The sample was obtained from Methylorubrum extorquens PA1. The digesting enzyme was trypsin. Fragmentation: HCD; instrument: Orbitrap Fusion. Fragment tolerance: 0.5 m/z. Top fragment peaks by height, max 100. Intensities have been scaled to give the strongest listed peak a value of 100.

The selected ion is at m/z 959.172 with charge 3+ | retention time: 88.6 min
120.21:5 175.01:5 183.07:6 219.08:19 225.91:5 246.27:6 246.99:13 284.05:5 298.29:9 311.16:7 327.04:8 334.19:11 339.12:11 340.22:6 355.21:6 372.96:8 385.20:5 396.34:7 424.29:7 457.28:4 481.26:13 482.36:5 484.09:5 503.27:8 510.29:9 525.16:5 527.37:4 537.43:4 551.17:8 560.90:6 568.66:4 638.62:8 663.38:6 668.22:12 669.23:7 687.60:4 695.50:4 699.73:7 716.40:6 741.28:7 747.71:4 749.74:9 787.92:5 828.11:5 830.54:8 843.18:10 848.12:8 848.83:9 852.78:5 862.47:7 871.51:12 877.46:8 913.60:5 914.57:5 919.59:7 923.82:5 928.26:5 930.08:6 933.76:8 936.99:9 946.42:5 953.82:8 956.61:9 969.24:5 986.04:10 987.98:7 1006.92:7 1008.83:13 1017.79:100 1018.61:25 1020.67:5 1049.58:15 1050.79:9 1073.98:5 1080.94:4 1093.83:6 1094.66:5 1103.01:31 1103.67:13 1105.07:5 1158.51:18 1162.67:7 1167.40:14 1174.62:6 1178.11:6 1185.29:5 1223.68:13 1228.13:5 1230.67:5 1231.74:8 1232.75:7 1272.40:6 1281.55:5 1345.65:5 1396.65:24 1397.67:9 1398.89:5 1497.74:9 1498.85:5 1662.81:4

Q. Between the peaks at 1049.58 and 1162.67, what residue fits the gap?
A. Measured gap 113.09 versus residue mass 113.08: a match to leucine or isoleucine (L/I).

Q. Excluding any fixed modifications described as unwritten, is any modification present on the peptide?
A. No reportable modification.

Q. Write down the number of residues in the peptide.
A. Its length is 27 residues.

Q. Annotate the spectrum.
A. 175.01 y1 +R, 1049.58 y10, 1162.67 y11 +I, 1396.65 y13 +PH, 1497.74 y14 +T, 749.74 y14++, 862.47 y16++ +IL, 969.24 y18++ +NV, 1017.79 y19++ +P, 1073.98 y20++ +I, 1103.01 y21++ +G, 877.46 y25+++, 246.99 b2 +FV, 334.19 b3 +S, 1281.55 y12-H2O, 219.08 a2, 1008.83 y19-H2O++ or y19-NH3++, 1397.67 y13 M+1, 1498.85 y14 M+1

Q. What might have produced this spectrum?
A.
- FVSPLQGIPNVILTPHIGGSTEEAQDR | 0.99